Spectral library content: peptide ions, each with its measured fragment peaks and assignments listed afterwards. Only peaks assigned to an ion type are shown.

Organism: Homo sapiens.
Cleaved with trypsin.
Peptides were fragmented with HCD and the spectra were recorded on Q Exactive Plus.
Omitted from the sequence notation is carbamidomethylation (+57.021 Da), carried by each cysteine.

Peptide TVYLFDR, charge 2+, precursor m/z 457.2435
112.087 2 imm. R-NH3
120.081 6 imm. F
136.076 20 imm. Y
158.092 3 y1-NH3
173.129 100 a2
175.119 30 y1
201.123 17 b2
235.108 2 internal FD-CO
249.160 11 internal YL-CO
263.103 2 internal FD
273.119 4 y2-NH3
277.155 6 internal YL
290.146 3 y2
364.185 1 b3
420.188 8 y3-NH3
437.214 16 y3
533.274 1 y4-NH3
550.298 16 y4
696.338 2 y5-NH3
713.361 63 y5
812.433 2 y6
Confidence: very strong